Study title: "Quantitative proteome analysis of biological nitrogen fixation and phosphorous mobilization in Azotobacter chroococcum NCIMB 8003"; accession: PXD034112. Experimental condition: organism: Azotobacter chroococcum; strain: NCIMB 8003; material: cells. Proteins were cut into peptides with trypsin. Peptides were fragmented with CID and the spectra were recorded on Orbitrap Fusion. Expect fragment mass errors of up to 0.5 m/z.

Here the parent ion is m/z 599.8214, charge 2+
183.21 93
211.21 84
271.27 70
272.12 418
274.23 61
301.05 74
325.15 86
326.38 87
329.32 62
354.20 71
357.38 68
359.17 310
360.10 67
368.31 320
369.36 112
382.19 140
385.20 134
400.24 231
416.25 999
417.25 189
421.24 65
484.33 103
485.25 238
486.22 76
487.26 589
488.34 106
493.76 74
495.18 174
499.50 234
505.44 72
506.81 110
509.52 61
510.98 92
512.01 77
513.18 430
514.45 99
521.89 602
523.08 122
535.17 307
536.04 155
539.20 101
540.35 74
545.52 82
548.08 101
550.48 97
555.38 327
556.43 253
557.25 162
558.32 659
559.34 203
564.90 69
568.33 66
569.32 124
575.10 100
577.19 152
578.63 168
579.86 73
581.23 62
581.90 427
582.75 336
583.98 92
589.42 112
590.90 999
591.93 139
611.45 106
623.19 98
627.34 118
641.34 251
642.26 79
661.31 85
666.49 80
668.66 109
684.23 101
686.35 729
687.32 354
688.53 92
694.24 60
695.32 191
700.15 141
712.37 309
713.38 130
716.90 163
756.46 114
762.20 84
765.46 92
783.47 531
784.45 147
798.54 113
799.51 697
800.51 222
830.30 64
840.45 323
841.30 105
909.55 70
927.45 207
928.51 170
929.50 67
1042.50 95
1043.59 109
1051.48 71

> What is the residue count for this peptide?
The peptide has 13 residues.

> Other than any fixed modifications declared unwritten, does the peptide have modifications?
No reportable modification.

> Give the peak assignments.
272.12: y(2); 359.17: y(3); 416.25: y(4); 487.26: y(5); 558.32: y(6); 686.35: y(7); 799.51: y(8); 928.51: y(9); 1042.50: y(11); 521.89: y(11)^2; 400.24: b(5); 513.18: b(6); 641.34: b(7); 712.37: b(8); 783.47: b(9); 840.45: b(10); 927.45: b(11); 382.19: b(5)-H2O; 495.18: b(6)-H2O; 695.32: b(8)-NH3; 765.46: b(9)-H2O; 909.55: b(11)-H2O; 590.90: precursor-H2O^2; 360.10: y(3) isotope; 417.25: y(4) isotope; 488.34: y(5) isotope; 559.34: y(6) isotope; 642.26: b(7) isotope; 687.32: y(7) isotope; 713.38: b(8) isotope; 784.45: b(9) isotope; 800.51: y(8) isotope; 841.30: b(10) isotope; 929.50: y(9) isotope

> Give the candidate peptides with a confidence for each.
GVGGEIQAAGSPR
Confidence: 99%

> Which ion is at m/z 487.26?
Peak at m/z 487.26, assigned y(5): the last 5 residues (AGSPR), charge 1+.

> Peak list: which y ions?
y2, y3, y4, y5, y6, y7, y8, y9 and y11.

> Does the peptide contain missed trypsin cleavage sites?
No, none.